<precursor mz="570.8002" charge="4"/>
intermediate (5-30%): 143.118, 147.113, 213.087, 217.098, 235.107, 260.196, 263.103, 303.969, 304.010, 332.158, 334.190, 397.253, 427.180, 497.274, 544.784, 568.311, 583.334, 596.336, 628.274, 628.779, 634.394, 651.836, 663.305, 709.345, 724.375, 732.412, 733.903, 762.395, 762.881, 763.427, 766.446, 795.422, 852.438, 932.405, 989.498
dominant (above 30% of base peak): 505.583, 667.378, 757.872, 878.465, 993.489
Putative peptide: GPKVDVAVPDVDVHGPDWHLK, probability 99%
Mods: none; Formula: C104H158N28O30; Error: +0.8 ppm; Bond coverage: 14 of 20; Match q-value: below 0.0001; Protein match: AHNAK nucleoprotein (AHNAK, A0A3Q1NE82); Taxon: Bos taurus; Measured neutral mass: 2279.172 Da
Annotation:
- y1, 147.113
- PD internal, 213.087
- y2, 260.196
- b7²⁺, 334.190
- y3, 397.253
- PDVD internal, 427.180
- b5, 497.274
- y13³⁺, 505.583
- y9²⁺, 544.784
- y4, 583.334
- b6, 596.336
- y11²⁺, 651.836
- PDVDVH internal, 663.305
- b7, 667.378
- y12²⁺, 709.345
- y13²⁺, 757.872
- b8, 766.446
- y6, 795.422
- y7, 852.438
- y8, 989.498

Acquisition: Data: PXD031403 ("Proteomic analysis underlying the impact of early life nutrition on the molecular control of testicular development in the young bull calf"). The origin of the sample is Bos taurus. Conditions of this sample: material: testes parenchyma. Protein cleavage by trypsin. Spectra were acquired by HCD fragmentation; the instrument was Q Exactive.